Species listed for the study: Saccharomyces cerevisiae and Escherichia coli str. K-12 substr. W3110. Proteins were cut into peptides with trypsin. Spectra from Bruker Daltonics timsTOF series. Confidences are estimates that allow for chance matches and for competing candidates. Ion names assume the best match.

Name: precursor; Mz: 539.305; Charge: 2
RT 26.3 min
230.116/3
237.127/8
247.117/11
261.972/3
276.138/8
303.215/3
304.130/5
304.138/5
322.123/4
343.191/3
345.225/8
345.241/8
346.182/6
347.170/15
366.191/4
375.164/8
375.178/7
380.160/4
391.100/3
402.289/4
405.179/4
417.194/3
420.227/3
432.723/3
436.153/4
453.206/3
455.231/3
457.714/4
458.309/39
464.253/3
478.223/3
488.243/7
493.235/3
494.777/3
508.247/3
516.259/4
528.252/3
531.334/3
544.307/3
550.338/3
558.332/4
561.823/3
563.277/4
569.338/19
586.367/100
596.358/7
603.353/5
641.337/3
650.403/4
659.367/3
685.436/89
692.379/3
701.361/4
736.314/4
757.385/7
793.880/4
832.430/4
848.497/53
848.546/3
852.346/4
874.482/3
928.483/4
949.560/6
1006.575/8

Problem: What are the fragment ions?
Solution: y3 345.23; y4 458.31; y5 586.37; y6 685.44; y7 848.50; y9 1006.58; b3 230.12; y5-NH3 569.34; y9-H2O^2 494.78; b4-H2O 375.16

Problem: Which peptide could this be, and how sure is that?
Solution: AGTYVQIVAR
How sure: 99%

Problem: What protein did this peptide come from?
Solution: Large ribosomal subunit protein uL2 (rplB, P60424, Escherichia coli), residues 158 to 167.

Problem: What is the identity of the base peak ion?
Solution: m/z 586.367 is due to y5, that is, the last 5 residues (QIVAR), charge 1+.